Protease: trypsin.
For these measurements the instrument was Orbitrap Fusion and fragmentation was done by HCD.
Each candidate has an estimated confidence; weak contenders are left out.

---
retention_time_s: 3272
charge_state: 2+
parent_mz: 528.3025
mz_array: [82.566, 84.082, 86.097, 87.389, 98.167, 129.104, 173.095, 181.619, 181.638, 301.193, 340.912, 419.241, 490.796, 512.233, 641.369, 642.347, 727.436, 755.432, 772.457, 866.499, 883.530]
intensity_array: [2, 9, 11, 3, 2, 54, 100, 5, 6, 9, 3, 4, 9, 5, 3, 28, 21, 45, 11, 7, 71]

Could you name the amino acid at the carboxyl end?
That is glycine (G).

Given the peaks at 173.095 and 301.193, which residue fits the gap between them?
Measured gap 128.098 versus residue mass 128.095: a match to lysine (K).

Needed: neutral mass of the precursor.
Result 1054.590 Da; calc: (m/z − 1.00728) × 2.

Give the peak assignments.
173.095 -> y2 +PG; 301.193 -> y3 +K; 642.347 -> b5; 755.432 -> b6 +I; 883.530 -> b7 +K; 490.796 -> b8++ +P; 512.233 -> b4-NH3; 866.499 -> b7-NH3; 727.436 -> a6; 84.082 -> K-NH3 immonium; 86.097 -> L/I immonium

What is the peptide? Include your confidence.
RWADIIKPG (prob. 95%)

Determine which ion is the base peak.
Peak at m/z 173.095, assigned y2: the last 2 residues (PG), charge 1+.